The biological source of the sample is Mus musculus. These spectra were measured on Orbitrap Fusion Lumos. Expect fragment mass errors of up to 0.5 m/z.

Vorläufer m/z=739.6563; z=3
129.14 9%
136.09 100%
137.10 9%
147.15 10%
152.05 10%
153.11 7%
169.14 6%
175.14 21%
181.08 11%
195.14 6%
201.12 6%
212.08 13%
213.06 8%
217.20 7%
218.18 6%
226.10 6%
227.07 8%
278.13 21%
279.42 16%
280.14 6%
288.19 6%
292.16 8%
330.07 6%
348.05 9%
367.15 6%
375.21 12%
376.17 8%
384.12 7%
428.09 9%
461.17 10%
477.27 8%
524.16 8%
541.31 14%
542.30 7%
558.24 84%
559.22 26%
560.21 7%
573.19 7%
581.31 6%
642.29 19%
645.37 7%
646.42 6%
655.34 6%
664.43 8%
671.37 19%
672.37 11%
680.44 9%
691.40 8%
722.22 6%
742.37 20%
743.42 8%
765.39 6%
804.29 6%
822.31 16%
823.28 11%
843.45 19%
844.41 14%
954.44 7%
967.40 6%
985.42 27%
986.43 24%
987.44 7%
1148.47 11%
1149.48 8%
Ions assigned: 136.09 (imm. Y) | 175.14 (y1) | 181.08 (b2-H3PO4) | 278.13 (b3-H3PO4) | 461.17 (y4) | 477.27 (y9-H2O++) | 541.31 (y5-NH3) | 558.24 (y5) | 559.22 (y5 M+1) | 671.37 (y6) | 742.37 (y7) | 743.42 (y7 M+1) | 765.39 (b7-H3PO4) | 822.31 (b8-H3PO4) | 823.28 (b8-H3PO4 M+1) | 843.45 (y8) | 954.44 (y9-NH3) | 985.42 (b9-H3PO4) | 1148.47 (b10-H3PO4) | 1149.48 (b10-H3PO4 M+1)
Proposed sequence: T[+79.9663]PPQEETGYYQTALPGNDR
Posterior probability: 0.80
Other candidates: TPPQEET[+79.9663]GYYQTALPGNDR - 0.15
Positional isomers that this scan does not fully resolve.
Protein: Ubiquitin carboxyl-terminal hydrolase 25 (Usp25, P57080)
Residues: 61-79
Organism: Mus musculus